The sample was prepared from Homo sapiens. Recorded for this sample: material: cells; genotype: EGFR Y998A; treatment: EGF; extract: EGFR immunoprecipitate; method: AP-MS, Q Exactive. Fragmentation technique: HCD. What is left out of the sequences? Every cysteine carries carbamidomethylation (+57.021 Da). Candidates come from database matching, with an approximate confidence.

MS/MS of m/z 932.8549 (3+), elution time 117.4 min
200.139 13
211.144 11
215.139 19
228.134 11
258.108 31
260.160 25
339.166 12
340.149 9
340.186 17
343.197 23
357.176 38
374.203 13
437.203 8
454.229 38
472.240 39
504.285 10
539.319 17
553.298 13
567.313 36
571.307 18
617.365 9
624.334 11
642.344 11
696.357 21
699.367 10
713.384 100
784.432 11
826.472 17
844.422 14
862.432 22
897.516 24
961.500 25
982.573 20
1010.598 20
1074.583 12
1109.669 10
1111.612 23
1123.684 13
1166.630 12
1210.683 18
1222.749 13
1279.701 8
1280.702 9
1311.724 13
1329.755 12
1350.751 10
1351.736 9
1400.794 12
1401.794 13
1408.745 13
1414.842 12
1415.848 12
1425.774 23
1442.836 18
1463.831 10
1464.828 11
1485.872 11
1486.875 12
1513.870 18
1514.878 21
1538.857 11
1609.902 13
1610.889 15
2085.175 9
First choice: TIQEVAGYVLIALNTVERIPLENLQ (secure, 99%)
PTMs: none
Monoisotopic mass: 2795.5433 Da
Intensity explained: 65%
Bonds covered: 20 of 24
Source protein: Epidermal growth factor receptor (EGFR, P00533)
Position in protein: 81-105
Protein's organism: Homo sapiens
Measured neutral mass: 2795.543 Da
Order not fixed by the main ion series: T1-I2, P20-E22, L24-Q25
Ion assignments: 713.384 is y6, 472.240 is b4, 454.229 is b4-H2O, 357.176 is y3-NH3, 567.313 is int PLENL, 258.108 is int QE, 961.500 is b9, 260.160 is y2, 1425.774 is y12, 343.197 is b3, 1111.612 is y9, 862.432 is b8, 696.357 is y6-NH3, 982.573 is y8, 215.139 is b2, 1210.683 is y10, 571.307 is b5, 340.186 is int PLE, 826.472 is y7, 844.422 is b8-H2O, 200.139 is int LN-CO, 553.298 is b5-H2O, 1408.745 is y12-NH3, 1609.902 is y14, 1311.724 is y11, 374.203 is y3, 1074.583 is b10, 642.344 is b6, 211.144 is int IP, 228.134 is int LN, 624.334 is b6-H2O, 1538.857 is y13, 699.367 is b7